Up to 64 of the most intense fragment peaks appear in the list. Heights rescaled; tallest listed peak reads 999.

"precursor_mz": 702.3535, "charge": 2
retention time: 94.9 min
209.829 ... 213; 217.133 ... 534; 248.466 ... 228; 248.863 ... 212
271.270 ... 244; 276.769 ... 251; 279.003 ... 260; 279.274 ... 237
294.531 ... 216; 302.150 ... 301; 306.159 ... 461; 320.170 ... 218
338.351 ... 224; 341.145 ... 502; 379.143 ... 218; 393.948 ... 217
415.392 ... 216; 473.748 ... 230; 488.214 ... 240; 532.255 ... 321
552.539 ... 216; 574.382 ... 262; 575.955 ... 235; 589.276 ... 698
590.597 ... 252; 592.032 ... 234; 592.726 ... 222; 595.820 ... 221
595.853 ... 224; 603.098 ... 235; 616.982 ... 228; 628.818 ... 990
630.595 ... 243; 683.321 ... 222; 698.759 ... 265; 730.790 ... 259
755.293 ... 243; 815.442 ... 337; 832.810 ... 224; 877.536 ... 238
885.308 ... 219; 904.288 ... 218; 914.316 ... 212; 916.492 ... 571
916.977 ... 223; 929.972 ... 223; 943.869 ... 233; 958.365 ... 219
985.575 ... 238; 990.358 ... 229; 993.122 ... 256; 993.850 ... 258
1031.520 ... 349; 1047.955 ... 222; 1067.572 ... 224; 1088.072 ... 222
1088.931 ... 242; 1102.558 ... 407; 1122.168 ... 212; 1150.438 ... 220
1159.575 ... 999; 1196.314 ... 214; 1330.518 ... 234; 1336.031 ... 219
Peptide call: FPGADTLLGPEMR [99%]
Modified residues: none; Chemical formula: C62H98N16O19S; Theoretical neutral mass: 1402.6915 Da; Mass error: +0.7 ppm; Intensity explained: 35%; Cleavages seen: 8 of 12; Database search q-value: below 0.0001; Protein match: Carbamoyl phosphate synthase arginine-specific large chain, chloroplastic (CHLRE_08g358580v5, A0A2K3DGA4); Position in protein: 992-1004; Neutral mass: 1402.692 Da; Residues whose order the peaks leave open: T6-L8, P10-E11, M12-R13
Interpreted peaks: 306.159 is y(2)+ +MR; 532.255 is y(4)+ +PE; 589.276 is y(5)+ +G; 916.492 is y(8)+ +TLL; 1031.520 is y(9)+ +D; 1102.558 is y(10)+ +A; 1159.575 is y(11)+ +G; 628.818 is y(12)++ +P; 302.150 is b(3)+ +FPG; 488.214 is b(5)+ +AD; 217.133 is a(2)+; 341.145 is int PGAD

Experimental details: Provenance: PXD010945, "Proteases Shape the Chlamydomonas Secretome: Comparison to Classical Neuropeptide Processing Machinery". Sample source (organism): Chlamydomonas reinhardtii. The sample: material: soluble secretome of mating gametes; extract: SDS-PAGE gel slice, tryptic digest. Peptides were generated by digestion with trypsin. For these measurements the instrument was Orbitrap Fusion.